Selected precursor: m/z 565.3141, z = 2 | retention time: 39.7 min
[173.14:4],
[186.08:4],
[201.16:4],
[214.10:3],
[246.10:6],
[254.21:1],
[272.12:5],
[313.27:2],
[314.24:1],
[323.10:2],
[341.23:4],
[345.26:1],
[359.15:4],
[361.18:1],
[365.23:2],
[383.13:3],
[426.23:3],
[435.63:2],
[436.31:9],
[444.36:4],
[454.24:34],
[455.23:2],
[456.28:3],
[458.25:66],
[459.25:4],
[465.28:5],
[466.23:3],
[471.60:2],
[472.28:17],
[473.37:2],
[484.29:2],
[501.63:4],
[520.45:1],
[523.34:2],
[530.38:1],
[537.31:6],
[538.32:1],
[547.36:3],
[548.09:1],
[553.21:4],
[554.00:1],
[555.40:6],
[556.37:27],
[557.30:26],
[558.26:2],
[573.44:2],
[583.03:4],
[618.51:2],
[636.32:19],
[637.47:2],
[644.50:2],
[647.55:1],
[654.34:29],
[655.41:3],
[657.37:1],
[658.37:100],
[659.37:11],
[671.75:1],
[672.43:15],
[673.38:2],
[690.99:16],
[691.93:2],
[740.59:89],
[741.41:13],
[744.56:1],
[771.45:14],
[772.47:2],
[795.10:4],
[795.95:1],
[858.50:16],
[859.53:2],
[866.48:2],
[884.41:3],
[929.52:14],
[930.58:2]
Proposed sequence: SLASITVPDAR
Chance of being right: 99%
Modified residues: none; Elemental formula: C48H84N14O17; Mass error: -0.2 ppm; Matched intensity: 65%; Order taken from the database: S1-L2, P8-D9, A10-R11
Peak labels: a_2 at 173.14, b_2 at 201.16, y_2 at 246.10, b_3 at 272.12, b_4-H2O at 341.23, b_4 at 359.15, a_5 at 444.36, b_5-H2O at 454.24, b_5-H2O+i at 455.23, y_4 at 458.25, y_4+i at 459.25, y_9²⁺ at 465.28, b_5 at 472.28, b_5+i at 473.37, b_6-H2O at 555.40, precursor-H2O²⁺ at 556.37, y_5 at 557.30, y_5+i at 558.26, b_7-H2O at 654.34, b_7-H2O+i at 655.41, y_6 at 658.37, y_6+i at 659.37, b_7 at 672.43, b_7+i at 673.38, y_7 at 771.45, y_7+i at 772.47, y_8 at 858.50, y_8+i at 859.53, b_9 at 884.41, y_9 at 929.52, y_9+i at 930.58

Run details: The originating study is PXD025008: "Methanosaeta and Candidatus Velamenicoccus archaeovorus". The sample: run type: fraction series; organism: Methanosaeta and Candidatus Velamenicoccus archaeovorus (enrichment culture); material: cells; medium: methanogenic medium with limonene as carbon source; fraction: gel slice 10. Peptides were generated by digestion with trypsin. Spectra from LTQ Orbitrap Velos, fragmentation method CID. The fragment scans are low resolution (about ±0.5 m/z).